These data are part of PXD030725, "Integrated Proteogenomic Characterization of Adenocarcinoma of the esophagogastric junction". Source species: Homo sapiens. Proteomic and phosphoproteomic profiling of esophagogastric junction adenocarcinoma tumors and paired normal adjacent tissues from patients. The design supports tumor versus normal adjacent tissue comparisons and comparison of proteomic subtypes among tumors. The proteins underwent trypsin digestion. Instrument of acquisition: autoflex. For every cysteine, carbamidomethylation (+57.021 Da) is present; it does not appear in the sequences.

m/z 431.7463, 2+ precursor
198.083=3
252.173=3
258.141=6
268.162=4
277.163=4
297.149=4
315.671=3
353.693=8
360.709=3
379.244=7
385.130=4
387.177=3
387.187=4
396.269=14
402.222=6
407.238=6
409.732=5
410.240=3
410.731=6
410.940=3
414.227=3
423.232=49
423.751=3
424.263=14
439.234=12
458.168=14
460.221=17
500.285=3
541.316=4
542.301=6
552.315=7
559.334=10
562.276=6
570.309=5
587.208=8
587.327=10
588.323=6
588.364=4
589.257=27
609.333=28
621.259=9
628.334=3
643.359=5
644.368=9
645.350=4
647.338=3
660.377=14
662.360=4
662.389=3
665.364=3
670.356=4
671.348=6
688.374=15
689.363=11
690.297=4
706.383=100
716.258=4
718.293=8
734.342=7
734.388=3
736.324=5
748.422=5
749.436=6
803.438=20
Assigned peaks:
  439.234 y3
  552.315 y4
  609.333 y5
  706.383 y6
  353.693 y6(2+)
  424.263 b4
  587.327 b5
  688.374 b6
  689.363 y6-17
  407.238 b4-17
  570.309 b5-17
  670.356 b6-18
  671.348 b6-17
  396.269 a4
  559.334 a5
  660.377 a6
  423.232 p-17(2+)
  268.162 int. PGI
Likeliest peptide: RPGIYTR
Match confidence: 99%
Formula: C38H63N13O10; Monoisotopic mass: 861.4821 Da; Mass error: -4.7 ppm; Backbone bonds with an ion: 6 of 6; Stretches of unproven order: none